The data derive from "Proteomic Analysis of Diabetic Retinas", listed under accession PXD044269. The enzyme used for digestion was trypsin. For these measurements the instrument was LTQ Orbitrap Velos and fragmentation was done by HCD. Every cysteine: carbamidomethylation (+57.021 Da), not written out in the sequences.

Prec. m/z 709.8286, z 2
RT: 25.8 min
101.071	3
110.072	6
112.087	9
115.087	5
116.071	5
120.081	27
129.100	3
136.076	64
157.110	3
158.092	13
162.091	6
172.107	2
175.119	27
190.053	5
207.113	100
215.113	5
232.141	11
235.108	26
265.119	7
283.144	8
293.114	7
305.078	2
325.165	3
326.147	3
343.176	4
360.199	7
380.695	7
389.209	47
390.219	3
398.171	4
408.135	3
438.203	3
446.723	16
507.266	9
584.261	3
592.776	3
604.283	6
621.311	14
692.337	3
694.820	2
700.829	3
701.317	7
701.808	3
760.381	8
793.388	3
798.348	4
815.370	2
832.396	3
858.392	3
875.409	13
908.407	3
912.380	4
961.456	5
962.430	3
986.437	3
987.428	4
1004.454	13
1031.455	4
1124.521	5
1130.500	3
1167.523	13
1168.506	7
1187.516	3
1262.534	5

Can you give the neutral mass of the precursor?
By the relation M = (m/z − 1.00728) × 2, M is 1417.643 Da.

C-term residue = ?
The residue is arginine (R).

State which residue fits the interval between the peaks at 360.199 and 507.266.
Delta = 147.067; match: phenylalanine (F) (residue mass 147.068).

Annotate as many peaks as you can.
  175.119 y1
  232.141 y2
  360.199 y3
  507.266 y4
  621.311 y5
  389.209 y6^2
  446.723 y7^2
  592.776 y9^2
  235.108 b2
  398.171 b3
  798.348 b6
  912.380 b7
  1187.516 b9
  157.110 y1-H2O
  158.092 y1-NH3
  215.113 y2-NH3
  343.176 y3-NH3
  604.283 y5-NH3
  760.381 y6-NH3
  380.695 y6-NH3^2
  875.409 y7-NH3
  1004.454 y8-NH3
  1167.523 y9-NH3
  584.261 y9-NH3^2
  207.113 a2
  701.317 precursor-NH3^2
  265.119 int YE-CO
  293.114 int YE
  101.071 imm Q
  112.087 imm R-NH3
  120.081 imm F
  136.076 imm Y

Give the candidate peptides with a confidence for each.
SFYEDRNFQGR (very strong, 99%)

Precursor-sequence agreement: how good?
The theoretical m/z is 709.8260, which gives an error of +3.6 ppm.

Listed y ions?
y1, y2, y3, y4, y5, y6, y7 and y9.